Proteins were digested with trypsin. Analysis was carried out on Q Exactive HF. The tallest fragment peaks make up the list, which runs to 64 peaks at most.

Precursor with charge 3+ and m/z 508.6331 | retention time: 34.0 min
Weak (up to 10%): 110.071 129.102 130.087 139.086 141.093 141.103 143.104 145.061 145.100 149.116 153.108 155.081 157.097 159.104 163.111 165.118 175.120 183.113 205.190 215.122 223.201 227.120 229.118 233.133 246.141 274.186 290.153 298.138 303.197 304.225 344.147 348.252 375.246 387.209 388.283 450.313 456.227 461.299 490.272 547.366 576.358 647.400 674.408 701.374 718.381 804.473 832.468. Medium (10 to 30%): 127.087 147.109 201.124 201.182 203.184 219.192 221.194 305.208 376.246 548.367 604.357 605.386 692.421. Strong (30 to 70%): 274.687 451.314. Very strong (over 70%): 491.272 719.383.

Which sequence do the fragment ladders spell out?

The uncharged mass of the precursor at m/z 508.6331 (3+) is 1522.877 Da.

From the C-terminus, the y series, with water plus one proton (19.018) as its origin:
y1 451.314: +432.296 = K(+304.21)
y2 548.367: +97.053 = P
y3 605.386: +57.019 = G
y4 692.421: +87.035 = S
Gap between the last y ion and the whole peptide (MH+): 831.46 = an unassigned stretch

Here is the b series, read from the N-terminus and starting from a proton (1.007):
b1 376.246: +375.239 = A with the terminal +304.21
b2 491.272: +115.026 = D
b3 604.357: +113.085 = L/I
b4 719.383: +115.026 = D
b5 832.468: +113.085 = L/I

Sequence matched: (itraq8)-ADIDISGPK(itraq8) (theoretical mass 1522.882 Da). The masses do not tell L from I, so that choice is not read from the ladders.

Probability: 0.99
Ions assigned: int GP-CO 127.09; int SG 145.06; int GP 155.08; int IS-H2O 183.11; int IS 201.12; int DI 229.12; y2²⁺ 274.69; y3²⁺ 303.20; whole tag 305.21; a1 348.25; b1 376.25; y1 451.31; b2 491.27; y2 548.37; a3 576.36; b3 604.36; y3 605.39; y4-H2O 674.41; y4 692.42; b4-H2O 701.37; b4 719.38; a5 804.47; b5 832.47